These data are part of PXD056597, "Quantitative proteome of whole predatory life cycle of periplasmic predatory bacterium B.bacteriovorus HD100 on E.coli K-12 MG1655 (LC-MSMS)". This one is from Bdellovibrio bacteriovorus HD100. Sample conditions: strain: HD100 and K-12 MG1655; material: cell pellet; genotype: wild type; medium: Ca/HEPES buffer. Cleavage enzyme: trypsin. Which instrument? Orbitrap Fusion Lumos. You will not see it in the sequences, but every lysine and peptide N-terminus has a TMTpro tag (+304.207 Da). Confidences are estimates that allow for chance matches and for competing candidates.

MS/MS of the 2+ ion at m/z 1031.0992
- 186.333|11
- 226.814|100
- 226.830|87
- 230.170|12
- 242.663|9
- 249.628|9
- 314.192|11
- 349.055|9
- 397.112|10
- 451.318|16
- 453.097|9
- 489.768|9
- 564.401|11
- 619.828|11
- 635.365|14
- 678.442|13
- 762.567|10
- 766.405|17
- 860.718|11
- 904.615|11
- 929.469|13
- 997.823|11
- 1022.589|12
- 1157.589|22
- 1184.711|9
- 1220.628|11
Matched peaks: 451.318 is y1, 564.401 is y2, 678.442 is y3, 904.615 is y5, 635.365 is b4, 766.405 is b5, 929.469 is b6, 1157.589 is b8, 1022.589 is precursor-17(2+)
Peptide candidates:
1) GTTAMYLDLINIK | confident
Elemental formula: C81[13C]14H159N17[15N]4O26S | Calculated monoisotopic mass: 2060.1837 Da | Mass error: +0.1 ppm | Explained intensity: 28% | Backbone bonds with an ion: 7 of 12 | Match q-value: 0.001 | Protein match: Cell shape-determining protein MreC (mreC, Q6MKE1) | Observed mass: 2060.184 Da | Residues the ladder does not order: G1-A4, L7-D8